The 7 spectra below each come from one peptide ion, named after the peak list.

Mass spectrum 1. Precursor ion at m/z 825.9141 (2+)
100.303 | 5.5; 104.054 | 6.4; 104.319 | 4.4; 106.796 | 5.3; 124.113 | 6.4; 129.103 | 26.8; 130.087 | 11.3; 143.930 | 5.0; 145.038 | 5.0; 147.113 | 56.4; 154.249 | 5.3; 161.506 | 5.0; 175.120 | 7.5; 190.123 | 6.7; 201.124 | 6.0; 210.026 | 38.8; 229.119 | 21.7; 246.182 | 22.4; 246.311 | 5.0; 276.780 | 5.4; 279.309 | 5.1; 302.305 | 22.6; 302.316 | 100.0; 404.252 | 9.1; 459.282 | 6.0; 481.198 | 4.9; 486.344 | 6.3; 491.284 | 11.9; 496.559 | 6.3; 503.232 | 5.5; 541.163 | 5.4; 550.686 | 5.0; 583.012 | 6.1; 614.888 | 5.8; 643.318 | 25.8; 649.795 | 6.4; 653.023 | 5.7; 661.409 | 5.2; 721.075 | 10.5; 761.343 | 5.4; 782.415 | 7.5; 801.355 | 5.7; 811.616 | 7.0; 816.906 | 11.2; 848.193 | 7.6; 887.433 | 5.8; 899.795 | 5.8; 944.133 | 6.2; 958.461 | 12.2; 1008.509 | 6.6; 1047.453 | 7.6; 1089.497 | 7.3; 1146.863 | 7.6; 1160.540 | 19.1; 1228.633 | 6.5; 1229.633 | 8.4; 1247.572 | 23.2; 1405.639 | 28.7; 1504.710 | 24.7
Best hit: SNRKEEDVMASGTVK (very likely, 90%)
Elemental formula: C66H115N21O26S; Share of listed intensity explained: 37%; Bonds covered: 6 of 14
Matched peaks: immonium M at 104.054; y1-H2O at 129.103; y1-NH3 at 130.087; y1 at 147.113; y2 at 246.182; y4 at 404.252; y5 at 491.284; precursor-H2O(2+) at 816.906; b8 at 958.461; b9 at 1089.497; b10 at 1160.540; b11 at 1247.572; b13 at 1405.639; b14 at 1504.710

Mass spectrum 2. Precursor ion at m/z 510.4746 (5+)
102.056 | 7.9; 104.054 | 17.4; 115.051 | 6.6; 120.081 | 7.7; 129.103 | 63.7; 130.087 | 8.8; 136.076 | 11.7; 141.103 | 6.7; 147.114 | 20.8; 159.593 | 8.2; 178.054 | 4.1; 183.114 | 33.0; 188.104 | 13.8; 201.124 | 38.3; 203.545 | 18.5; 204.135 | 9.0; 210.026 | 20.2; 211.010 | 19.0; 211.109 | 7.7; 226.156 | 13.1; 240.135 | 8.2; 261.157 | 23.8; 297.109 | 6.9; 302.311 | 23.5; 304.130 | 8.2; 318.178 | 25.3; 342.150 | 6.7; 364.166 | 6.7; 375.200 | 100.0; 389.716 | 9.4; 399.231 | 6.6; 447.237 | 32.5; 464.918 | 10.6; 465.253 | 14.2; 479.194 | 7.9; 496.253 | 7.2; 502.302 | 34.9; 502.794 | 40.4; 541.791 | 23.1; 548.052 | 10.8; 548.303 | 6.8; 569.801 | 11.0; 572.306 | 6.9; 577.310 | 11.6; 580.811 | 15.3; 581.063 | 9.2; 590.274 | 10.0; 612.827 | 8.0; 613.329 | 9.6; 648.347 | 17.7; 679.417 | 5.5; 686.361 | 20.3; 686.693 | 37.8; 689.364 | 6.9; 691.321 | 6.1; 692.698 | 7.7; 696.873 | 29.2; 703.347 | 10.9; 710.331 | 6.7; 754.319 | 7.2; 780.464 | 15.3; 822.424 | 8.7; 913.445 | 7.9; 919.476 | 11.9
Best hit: EVMGEKKEPKPAAAPRPSGGGVGGGGK (very likely, 90%)
Elemental formula: C108H182N34O35S; Share of listed intensity explained: 51%; Bonds covered: 10 of 26
Matched peaks: a1 at 102.056; immonium M at 104.054; internal GG at 115.051; y1-H2O at 129.103; y1-NH3 at 130.087; y1 at 147.114; y4(2+) at 159.593; y5(2+) at 188.104; a2 at 201.124; y2 at 204.135; b2-H2O at 211.109; internal PK at 226.156; internal PAA at 240.135; y3 at 261.157; y4 at 318.178; b3-H2O at 342.150; y5 at 375.200; y17(3+) at 464.918; y17(3+) iso1 at 465.253; y13(2+) at 541.791; b10-H2O(2+) at 569.801; y14(2+) at 577.310; y15(2+) at 612.827; y15(2+) iso1 at 613.329; y16(2+) at 648.347; b13-H2O(2+) at 689.364; y17(2+) at 696.873; b8-H2O at 913.445

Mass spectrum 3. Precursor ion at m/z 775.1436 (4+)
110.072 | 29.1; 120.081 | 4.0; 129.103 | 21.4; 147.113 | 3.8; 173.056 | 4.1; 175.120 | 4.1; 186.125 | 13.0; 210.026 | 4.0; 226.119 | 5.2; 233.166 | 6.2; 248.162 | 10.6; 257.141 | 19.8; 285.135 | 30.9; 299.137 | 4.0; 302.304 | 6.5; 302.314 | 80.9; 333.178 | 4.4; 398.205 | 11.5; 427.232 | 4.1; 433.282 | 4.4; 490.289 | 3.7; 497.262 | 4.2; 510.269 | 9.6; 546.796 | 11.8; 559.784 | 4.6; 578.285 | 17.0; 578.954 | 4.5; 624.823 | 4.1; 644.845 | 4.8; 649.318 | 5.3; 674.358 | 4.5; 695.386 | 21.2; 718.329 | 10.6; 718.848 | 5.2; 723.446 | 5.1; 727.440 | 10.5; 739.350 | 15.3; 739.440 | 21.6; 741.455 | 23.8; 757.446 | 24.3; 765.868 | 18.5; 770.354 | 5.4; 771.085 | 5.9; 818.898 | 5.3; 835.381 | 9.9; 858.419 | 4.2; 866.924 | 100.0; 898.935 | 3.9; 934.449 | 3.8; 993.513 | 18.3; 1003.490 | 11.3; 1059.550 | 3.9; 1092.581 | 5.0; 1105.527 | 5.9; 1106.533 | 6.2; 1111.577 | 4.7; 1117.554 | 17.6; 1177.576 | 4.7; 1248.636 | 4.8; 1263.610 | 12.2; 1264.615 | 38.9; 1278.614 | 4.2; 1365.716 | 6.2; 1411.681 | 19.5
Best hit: GKPQANVPSNVSSVPGGSGVSKEVGETSQEGK (very likely, 90%)
Elemental formula: C128H213N39O50; Share of listed intensity explained: 37%; Bonds covered: 11 of 31
Matched peaks: y1-H2O at 129.103; y1 at 147.113; b2 at 186.125; internal PSN at 299.137; y3 at 333.178; internal NVPS at 398.205; b10(2+) at 497.262; internal PQANV at 510.269; b11(2+) at 546.796; y18(3+) at 578.285; b13-H2O(2+) at 624.823; y6 at 649.318; b14-H2O(2+) at 674.358; b7 at 695.386; y8 at 835.381; y18(2+) at 866.924; y9 at 934.449; b10 at 993.513; y21(2+) at 1003.490; b11 at 1092.581; b13-H2O at 1248.636; y12 at 1278.614; b14 at 1365.716

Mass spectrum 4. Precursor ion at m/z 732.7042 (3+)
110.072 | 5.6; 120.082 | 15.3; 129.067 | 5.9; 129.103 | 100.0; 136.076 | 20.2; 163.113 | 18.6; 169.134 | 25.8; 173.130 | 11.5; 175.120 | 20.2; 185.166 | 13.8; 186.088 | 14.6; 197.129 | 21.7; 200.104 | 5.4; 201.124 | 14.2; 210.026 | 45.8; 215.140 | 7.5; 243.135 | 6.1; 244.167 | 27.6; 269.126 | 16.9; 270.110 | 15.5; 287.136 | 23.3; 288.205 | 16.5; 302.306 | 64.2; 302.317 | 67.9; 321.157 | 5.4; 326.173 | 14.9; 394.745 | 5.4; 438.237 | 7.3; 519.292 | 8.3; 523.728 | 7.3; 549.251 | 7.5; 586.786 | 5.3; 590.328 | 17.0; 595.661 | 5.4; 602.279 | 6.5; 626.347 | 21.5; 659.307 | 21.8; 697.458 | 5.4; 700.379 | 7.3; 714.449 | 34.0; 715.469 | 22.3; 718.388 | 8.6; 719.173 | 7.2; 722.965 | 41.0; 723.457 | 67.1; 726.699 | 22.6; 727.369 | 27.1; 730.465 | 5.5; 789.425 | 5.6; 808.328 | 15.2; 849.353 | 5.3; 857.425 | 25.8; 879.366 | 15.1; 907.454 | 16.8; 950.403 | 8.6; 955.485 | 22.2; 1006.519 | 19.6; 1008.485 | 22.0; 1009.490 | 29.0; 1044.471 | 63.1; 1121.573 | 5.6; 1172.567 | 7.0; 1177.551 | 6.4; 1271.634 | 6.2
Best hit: QGTPVEIEAVKPVDMGGDEPK (very likely, 90%)
Elemental formula: C94H154N24O34S; Share of listed intensity explained: 33%; Bonds covered: 8 of 20
Matched peaks: y1-H2O at 129.103; b2 at 186.088; y2 at 244.167; b3-H2O at 269.126; b3-NH3 at 270.110; b3 at 287.136; internal PVE at 326.173; y11(2+) at 586.786; y6 at 602.279; precursor-H2O(3+) at 726.699; y16(2+) at 857.425; b9-H2O at 907.454; y18(2+) at 955.485; b10-H2O at 1006.519; y10 at 1044.471; y11 at 1172.567; y12 at 1271.634

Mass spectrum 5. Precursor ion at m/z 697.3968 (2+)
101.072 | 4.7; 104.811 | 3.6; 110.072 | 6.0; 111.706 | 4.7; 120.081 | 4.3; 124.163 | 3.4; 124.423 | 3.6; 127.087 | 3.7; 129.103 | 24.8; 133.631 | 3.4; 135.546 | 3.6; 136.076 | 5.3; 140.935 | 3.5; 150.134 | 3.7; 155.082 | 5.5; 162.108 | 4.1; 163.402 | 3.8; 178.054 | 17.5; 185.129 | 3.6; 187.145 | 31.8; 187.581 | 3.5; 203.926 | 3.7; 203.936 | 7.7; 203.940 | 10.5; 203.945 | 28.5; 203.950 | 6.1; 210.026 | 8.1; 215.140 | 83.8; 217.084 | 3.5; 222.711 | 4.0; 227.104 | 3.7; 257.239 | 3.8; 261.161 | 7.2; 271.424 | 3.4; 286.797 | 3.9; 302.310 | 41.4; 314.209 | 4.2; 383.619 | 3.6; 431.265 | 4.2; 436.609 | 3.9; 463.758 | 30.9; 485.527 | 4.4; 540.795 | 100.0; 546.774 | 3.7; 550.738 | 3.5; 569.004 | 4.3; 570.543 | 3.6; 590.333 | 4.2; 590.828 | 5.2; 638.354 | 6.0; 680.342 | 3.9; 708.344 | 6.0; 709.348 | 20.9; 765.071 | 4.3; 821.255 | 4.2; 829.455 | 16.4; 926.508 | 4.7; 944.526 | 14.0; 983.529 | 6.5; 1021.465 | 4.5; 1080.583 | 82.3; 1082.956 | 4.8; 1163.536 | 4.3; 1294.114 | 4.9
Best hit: TLVPGPPGSSRPTK (very likely, 90%)
Elemental formula: C61H104N18O19; Share of listed intensity explained: 55%; Bonds covered: 5 of 13
Matched peaks: internal PG-CO at 127.087; y1-H2O at 129.103; internal PG at 155.082; a2 at 187.145; b2 at 215.140; b3 at 314.209; y9(2+) at 463.758; y11(2+) at 540.795; y12(2+) at 590.333; y13-NH3(2+) at 638.354; y8 at 829.455; y9 at 926.508; y10 at 983.529; y11 at 1080.583

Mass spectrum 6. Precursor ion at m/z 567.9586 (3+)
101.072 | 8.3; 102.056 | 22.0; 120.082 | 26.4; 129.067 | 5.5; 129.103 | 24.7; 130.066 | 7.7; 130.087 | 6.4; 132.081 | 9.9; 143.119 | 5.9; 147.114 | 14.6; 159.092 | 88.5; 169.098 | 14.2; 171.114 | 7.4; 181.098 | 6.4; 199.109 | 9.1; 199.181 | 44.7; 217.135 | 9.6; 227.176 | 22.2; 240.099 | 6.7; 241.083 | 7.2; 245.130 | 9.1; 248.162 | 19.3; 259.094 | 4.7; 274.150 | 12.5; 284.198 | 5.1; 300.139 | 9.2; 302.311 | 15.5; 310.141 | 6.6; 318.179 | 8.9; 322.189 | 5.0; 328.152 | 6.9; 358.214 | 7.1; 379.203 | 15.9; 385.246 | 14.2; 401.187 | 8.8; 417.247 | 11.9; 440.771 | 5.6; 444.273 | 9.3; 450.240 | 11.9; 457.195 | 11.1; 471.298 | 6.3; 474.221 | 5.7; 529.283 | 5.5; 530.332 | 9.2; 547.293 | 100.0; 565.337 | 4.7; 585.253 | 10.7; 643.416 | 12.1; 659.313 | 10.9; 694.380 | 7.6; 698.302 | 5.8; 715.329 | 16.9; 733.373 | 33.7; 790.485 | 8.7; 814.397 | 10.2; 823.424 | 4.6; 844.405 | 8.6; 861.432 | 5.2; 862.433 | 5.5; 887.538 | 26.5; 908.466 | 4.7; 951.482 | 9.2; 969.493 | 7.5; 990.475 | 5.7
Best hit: LLGTPTEEQWPAMTK (near certain, 99%)
Elemental formula: C76H120N18O24S; Share of listed intensity explained: 72%; Bonds covered: 11 of 14
Matched peaks: immonium Q at 101.072; immonium E at 102.056; y1-H2O at 129.103; y1-NH3 at 130.087; internal LG-CO at 143.119; y1 at 147.114; immonium W at 159.092; internal PA at 169.098; internal LG at 171.114; y3-H2O(2+) at 181.098; internal TP at 199.109; a2 at 199.181; b2 at 227.176; internal EE-H2O at 241.083; y2 at 248.162; internal EE at 259.094; y5(2+) at 274.150; b3 at 284.198; internal PAM at 300.139; internal PTE-H2O at 310.141; internal PTE at 328.152; y3 at 379.203; b4 at 385.246; internal PAMT at 401.187; y4 at 450.240; internal PTEE at 457.195; y5-H2O at 529.283; y5 at 547.293; b6-H2O at 565.337; internal PTEEQ at 585.253; y11(2+) at 659.313; b7-H2O at 694.380; y6 at 733.373; b8-H2O at 823.424; y7-NH3 at 844.405; y7 at 861.432; y7 iso1 at 862.433; b9-H2O at 951.482; b9 at 969.493; y8 at 990.475

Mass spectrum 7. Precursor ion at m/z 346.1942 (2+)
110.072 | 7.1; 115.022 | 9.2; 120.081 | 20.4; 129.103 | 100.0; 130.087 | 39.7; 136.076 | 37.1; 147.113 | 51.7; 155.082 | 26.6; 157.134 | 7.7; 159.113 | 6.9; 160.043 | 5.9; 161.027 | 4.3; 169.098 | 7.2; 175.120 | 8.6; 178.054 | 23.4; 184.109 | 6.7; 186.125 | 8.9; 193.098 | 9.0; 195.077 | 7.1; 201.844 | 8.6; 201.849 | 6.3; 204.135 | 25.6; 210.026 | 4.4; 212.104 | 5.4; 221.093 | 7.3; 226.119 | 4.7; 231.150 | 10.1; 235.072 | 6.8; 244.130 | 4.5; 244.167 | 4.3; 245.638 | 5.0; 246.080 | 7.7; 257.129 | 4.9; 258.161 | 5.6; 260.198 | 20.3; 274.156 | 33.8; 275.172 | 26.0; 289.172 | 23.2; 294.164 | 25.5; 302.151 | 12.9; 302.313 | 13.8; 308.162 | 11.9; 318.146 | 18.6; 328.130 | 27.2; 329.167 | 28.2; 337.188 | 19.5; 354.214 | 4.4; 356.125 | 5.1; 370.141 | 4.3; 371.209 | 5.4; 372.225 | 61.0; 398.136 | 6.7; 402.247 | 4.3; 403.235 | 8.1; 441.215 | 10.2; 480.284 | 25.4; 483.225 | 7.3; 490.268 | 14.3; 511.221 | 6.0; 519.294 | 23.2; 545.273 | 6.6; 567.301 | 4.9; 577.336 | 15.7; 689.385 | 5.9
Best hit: GYVPAGK (near certain, 98%)
Elemental formula: C32H50N8O9; Share of listed intensity explained: 42%; Bonds covered: 5 of 6
Matched peaks: y1-H2O at 129.103; y1-NH3 at 130.087; immonium Y at 136.076; y1 at 147.113; y2-H2O at 186.125; a2 at 193.098; y2 at 204.135; b2 at 221.093; internal PAG at 226.119; y3 at 275.172; b3-H2O at 302.151; precursor-H2O(2+) at 337.188; y4-H2O at 354.214; y4 at 372.225; b6 at 545.273

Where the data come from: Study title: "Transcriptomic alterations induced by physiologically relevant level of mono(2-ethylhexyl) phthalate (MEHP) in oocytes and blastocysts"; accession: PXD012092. The sample was sourced from Bos taurus. Recorded for this sample: material: in vitro matured oocytes (pool of 200). The protein sample was treated with trypsin for digestion. Instrument | Q Exactive.